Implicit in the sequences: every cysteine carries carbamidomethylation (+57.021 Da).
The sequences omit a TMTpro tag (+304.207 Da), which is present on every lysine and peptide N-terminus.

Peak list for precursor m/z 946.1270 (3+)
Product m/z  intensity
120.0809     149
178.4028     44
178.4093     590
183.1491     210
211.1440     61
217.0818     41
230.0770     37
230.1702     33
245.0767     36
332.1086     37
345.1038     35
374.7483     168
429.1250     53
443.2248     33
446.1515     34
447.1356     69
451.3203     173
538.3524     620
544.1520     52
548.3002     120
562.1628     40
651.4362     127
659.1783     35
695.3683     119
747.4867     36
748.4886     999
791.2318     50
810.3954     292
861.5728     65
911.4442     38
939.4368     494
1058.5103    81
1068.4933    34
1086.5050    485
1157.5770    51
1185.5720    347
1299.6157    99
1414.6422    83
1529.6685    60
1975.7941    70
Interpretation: GGEFDEFVNDDTDDDLPISK (0.99)
Modifications: only the fixed ones | Elemental formula: C111[13C]14H188N24[15N]4O46 | Calculated monoisotopic mass: 2835.3584 Da | Error: +0.3 ppm | Share of listed intensity explained: 84% | Bond coverage: 14 of 19 | From protein: RNA polymerase-associated protein CTR9 homolog (CTR9, Q6PD62) | Residues: 914-933 | Residues whose order the peaks leave open: G1-E3, T12-D15
Marked peaks: {"451.3203": "y1+", "538.3524": "y2+", "651.4362": "y3+", "748.4886": "y4+", "374.7483": "y4++", "861.5728": "y5+", "548.3002": "b3+", "695.3683": "b4+", "810.3954": "b5+", "939.4368": "b6+", "1086.5050": "b7+", "1185.5720": "b8+", "1299.6157": "b9+", "1414.6422": "b10+", "1529.6685": "b11+", "1975.7941": "b15+", "1068.4933": "b7-H2O+", "911.4442": "a6+", "1058.5103": "a7+", "1157.5770": "a8+", "183.1491": "int LP-CO", "211.1440": "int LP", "217.0818": "int DT", "230.0770": "int ND", "245.0767": "int DE", "332.1086": "int DDT", "345.1038": "int NDD", "446.1515": "int NDDT", "447.1356": "int DDTD", "120.0809": "F immonium"}

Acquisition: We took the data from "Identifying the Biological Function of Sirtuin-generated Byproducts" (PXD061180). The sample was prepared from Homo sapiens. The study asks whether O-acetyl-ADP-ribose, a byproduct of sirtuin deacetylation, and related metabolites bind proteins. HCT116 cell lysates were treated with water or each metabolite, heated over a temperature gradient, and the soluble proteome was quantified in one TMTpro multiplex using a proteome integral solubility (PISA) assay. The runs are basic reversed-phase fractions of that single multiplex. Recorded for this sample: strain: HCT116; material: cell lysate; extract: soluble fraction after 48-58 °C heat gradient; multiplexed treatments: water control, O-acetyl-ADP-ribose, ADP-ribose, nicotinamide, NAD, AMP (1 mM each). The peptides result from digestion with trypsin. The peptide ions were fragmented by HCD; the mass spectrometer was Orbitrap Fusion Lumos.